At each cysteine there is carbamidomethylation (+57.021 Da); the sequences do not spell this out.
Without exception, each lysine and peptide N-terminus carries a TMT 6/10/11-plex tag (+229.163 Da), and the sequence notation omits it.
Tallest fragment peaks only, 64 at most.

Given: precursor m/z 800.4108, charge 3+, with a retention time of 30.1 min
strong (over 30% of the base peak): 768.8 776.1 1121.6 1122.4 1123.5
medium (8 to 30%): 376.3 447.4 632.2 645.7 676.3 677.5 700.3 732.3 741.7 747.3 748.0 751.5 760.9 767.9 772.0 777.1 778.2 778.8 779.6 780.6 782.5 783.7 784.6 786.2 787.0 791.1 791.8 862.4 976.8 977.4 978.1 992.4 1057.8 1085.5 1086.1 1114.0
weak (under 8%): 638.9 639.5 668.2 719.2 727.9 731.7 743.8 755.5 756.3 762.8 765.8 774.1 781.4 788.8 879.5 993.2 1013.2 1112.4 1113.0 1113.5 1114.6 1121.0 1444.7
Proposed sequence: GEMETEAKGESESEAK
Est. probability: 0.60
Lower-ranked matches: GESESEAKGEMETEAK (prob. 0.25); something unlisted (prob. 0.15)
More than one sequence is compatible with the scan.
Annotated peaks under the best match: 376.3: y1, 447.4: y2, 879.5: y6, 747.3: y10 2+, 992.4: y14 2+, 676.3: b4, 977.4: b7, 668.2: b8 2+, 760.9: b10 2+, 976.8: b14 2+, 862.4: y12 2+ or y6-NH3

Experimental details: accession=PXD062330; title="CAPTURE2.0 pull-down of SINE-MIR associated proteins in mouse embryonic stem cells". Origin (species): Mus musculus. Sample details: strain: embryonic stem cells; material: cells; extract: CAPTURE2.0 biotin pull-down (biotinylated dCas9 with MIR-targeting sgRNAs). Proteins were digested with trypsin. Fragmentation: CID; instrument: Orbitrap Eclipse. Fragments were measured at unit resolution, so match them within 0.5 m/z.